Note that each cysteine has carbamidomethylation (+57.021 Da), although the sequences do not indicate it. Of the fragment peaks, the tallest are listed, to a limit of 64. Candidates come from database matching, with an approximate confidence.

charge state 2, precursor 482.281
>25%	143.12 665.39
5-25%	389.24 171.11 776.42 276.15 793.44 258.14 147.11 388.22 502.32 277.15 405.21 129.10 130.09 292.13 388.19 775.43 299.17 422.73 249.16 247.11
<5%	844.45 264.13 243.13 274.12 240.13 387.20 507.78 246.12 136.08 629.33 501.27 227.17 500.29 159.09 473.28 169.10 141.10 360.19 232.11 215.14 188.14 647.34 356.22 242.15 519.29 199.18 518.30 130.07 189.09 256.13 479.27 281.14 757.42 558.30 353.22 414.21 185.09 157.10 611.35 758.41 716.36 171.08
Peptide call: GLQYLLEK, probability 99%
Mods: none; Chemical formula: C45H74N10O13; Bonds covered: 6 of 7; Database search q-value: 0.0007; Protein's organism: Homo sapiens; Observed mass: 962.547 Da; Stretches of unproven order: G1-L2
Fragment matches: 147.11 [y1]; 276.15 [y2]; 389.24 [y3]; 502.32 [y4]; 665.39 [y5]; 793.44 [y6]; 171.11 [b2]; 299.17 [b3]; 129.10 [y1-H2O]; 130.09 [y1-NH3]; 258.14 [y2-H2O]; 775.43 [y6-H2O]; 776.42 [y6-NH3]; 388.22 [y6-H2O 2+]; 143.12 [a2]; 473.28 [precursor-H2O 2+]; 199.18 [LL-CO internal]; 215.14 [LE-CO internal]; 227.17 [LL internal]; 242.15 [LQ internal]; 243.13 [LE internal]; 249.16 [YL-CO internal]; 264.13 [QY-CO internal]; 277.15 [YL internal]; 292.13 [QY internal]; 356.22 [LLE internal]; 405.21 [LQY internal]; 518.30 [LQYL internal]; 136.08 [Y immonium]

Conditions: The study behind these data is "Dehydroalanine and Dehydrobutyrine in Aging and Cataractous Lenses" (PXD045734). organism=Homo sapiens. The sample: material: lens fiber cells; extract: urea-insoluble fraction; lens region: cortex. Proteins were cut into peptides with trypsin. Peptides were fragmented with HCD and the spectra were recorded on Q Exactive.